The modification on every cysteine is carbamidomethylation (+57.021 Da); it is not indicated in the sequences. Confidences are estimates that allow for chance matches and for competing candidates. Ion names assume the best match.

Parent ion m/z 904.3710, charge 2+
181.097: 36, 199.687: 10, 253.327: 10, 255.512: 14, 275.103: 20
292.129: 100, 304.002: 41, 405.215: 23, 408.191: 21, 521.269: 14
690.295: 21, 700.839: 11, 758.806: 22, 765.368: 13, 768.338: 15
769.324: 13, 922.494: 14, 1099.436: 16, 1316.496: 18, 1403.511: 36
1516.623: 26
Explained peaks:
275.103 → b2-NH3
292.129 → b2
405.215 → b3
408.191 → y3
521.269 → y4
758.806 → y13++
768.338 → y6
1099.436 → y9
1316.496 → y11
1403.511 → y12
1516.623 → y13
Candidates, best first:
* YQLSGCSEDSCLNM(+15.99)K, 99%
PTMs: oxidation on M14
Elemental formula: C71H114N20O29S3
Monoisotopic mass: 1806.7223 Da
Share of listed intensity explained: 63%
Cleavages seen: 7 of 14
From protein: von Willebrand factor A domain-containing protein 5A (VWA5A, F1N0E6)
Measured neutral mass: 1806.727 Da

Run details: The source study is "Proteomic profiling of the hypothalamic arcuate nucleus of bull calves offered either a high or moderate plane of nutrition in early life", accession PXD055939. The sample analysed here came from Bos taurus. Sample conditions: material: hypothalamic arcuate nucleus. Enzymatic digestion was performed using trypsin. These are HCD spectra acquired on Q Exactive HF.